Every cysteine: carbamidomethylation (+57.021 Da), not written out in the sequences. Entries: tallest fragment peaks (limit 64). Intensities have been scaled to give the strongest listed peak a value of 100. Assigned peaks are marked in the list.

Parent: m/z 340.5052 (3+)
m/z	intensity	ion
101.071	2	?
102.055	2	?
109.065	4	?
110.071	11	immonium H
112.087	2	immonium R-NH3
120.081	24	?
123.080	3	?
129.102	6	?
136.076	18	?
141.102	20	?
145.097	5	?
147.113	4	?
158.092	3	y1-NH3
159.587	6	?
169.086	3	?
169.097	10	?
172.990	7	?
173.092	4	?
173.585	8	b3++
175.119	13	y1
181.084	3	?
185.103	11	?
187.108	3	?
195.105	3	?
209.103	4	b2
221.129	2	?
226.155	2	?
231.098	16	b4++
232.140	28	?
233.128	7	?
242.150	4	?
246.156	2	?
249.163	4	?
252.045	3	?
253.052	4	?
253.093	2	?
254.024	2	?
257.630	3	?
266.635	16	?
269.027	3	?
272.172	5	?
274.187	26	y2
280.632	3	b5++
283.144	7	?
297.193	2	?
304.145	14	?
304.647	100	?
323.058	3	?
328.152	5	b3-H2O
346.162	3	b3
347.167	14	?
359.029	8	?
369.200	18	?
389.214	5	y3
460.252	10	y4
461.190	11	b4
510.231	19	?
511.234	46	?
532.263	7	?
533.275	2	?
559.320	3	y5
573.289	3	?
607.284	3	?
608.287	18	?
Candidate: HAHDVADVR
Confidence: 99%
Modified residues: none | Formula: C42H66N16O14 | Theoretical neutral mass: 1018.4944 Da | Mass error: -0.7 ppm | Matched intensity: 20% | Bonds covered: 7 of 8 | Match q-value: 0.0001

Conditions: Digestion enzyme: trypsin. Fragment spectra were generated by HCD and measured on Orbitrap Exploris 480.